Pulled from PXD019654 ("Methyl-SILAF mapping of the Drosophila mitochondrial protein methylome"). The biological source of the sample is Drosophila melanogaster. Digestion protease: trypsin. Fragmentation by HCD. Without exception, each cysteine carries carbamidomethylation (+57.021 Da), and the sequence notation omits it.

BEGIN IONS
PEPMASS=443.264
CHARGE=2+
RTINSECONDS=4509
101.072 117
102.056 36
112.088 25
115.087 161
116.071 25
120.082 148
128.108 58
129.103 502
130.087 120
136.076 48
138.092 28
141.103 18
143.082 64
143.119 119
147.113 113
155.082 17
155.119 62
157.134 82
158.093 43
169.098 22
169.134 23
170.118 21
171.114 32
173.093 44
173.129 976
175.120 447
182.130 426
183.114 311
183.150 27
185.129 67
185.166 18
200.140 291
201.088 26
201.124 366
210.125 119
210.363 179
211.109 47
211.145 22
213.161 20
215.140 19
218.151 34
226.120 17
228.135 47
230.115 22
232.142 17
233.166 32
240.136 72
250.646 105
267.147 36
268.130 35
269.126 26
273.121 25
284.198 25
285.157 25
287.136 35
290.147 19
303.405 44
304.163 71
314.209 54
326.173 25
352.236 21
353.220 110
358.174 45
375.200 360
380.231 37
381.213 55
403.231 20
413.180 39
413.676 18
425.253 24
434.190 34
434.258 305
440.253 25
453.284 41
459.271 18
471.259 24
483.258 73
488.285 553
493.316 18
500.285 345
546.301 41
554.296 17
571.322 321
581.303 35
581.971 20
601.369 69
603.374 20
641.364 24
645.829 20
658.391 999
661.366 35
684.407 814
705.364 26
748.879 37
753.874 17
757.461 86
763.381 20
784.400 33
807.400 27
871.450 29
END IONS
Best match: QVGLLAER
Chance of being right: 99%
PTMs: none
Chemical formula: C38H68N12O12
Monoisotopic mass: 884.5080 Da
Matched intensity: 36%
Bond coverage: 7 of 7
Protein: Protein arginine methyltransferase NDUFAF7 homolog, mitochondrial (CG17726, Q9VGR2)
Protein positions: 292-299
Species: Drosophila melanogaster
Measured neutral mass: 884.513 Da
Fragment matches: 175.12 (y1); 304.16 (y2); 375.20 (y3); 488.29 (y4); 601.37 (y5); 658.39 (y6); 757.46 (y7); 228.14 (b2); 285.16 (b3); 158.09 (y1-NH3); 287.14 (y2-NH3); 358.17 (y3-NH3); 471.26 (y4-NH3); 641.36 (y6-NH3); 210.13 (b2-H2O); 211.11 (b2-NH3); 267.15 (b3-H2O); 268.13 (b3-NH3); 380.23 (b4-H2O); 381.21 (b4-NH3); 493.32 (b5-H2O); 101.07 (a1); 200.14 (a2); 434.26 (prec-H2O++); 284.20 (int. GLL); 102.06 (E immonium); 112.09 (R-NH3 immonium)